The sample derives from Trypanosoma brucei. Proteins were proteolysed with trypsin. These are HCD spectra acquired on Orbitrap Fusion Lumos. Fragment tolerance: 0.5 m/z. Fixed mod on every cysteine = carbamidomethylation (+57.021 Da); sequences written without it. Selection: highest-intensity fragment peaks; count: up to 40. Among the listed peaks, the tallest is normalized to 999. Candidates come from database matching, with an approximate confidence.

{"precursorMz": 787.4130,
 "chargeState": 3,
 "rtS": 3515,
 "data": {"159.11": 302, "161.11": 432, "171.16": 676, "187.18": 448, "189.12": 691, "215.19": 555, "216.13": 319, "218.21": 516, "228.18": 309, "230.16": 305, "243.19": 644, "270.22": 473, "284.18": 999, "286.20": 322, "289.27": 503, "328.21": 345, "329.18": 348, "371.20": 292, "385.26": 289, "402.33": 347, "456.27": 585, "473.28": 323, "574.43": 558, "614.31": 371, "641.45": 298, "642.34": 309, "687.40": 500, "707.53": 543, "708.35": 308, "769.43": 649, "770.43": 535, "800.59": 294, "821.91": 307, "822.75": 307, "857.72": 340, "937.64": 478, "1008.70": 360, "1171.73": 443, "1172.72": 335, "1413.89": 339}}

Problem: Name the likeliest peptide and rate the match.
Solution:
  STIEDTATQNQYAHLITALAAK 99%

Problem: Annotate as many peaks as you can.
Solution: 284.18 [b3-H2O] | 189.12 [b2] | 171.16 [b2-H2O] | 574.43 [y6] | 707.53 [y13 2+] | 218.21 [y2] | 289.27 [y3] | 687.40 [y7] | 937.64 [y9] | 1171.73 [y11] | 161.11 [a2] | 1008.70 [y10] | 402.33 [y4] | 857.72 [y16 2+] | 1413.89 [y13] | 1172.72 [y11 isotope] | 473.28 [y5] | 821.91 [y15 2+] | 641.45 [y12-H2O 2+] | 800.59 [y8] | 385.26 [y4-NH3]